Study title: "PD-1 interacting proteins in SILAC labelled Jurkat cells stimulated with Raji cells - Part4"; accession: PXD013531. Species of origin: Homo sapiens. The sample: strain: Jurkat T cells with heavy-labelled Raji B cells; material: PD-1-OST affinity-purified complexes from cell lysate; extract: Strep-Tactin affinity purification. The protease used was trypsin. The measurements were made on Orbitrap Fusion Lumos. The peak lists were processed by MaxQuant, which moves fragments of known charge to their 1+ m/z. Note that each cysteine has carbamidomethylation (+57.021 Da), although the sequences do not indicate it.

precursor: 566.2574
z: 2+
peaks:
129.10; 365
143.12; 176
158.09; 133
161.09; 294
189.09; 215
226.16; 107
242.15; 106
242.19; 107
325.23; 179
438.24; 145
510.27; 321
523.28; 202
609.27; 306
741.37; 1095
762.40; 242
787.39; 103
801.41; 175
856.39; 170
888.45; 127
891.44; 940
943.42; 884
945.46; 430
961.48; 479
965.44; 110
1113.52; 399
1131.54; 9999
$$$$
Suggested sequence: TSSDPTCVEK(+8.01)
Confidence: likely
Ions assigned: 161.09 = a2+, 189.09 = b2+, 741.37 = y6+, 856.39 = y7+, 943.42 = y8+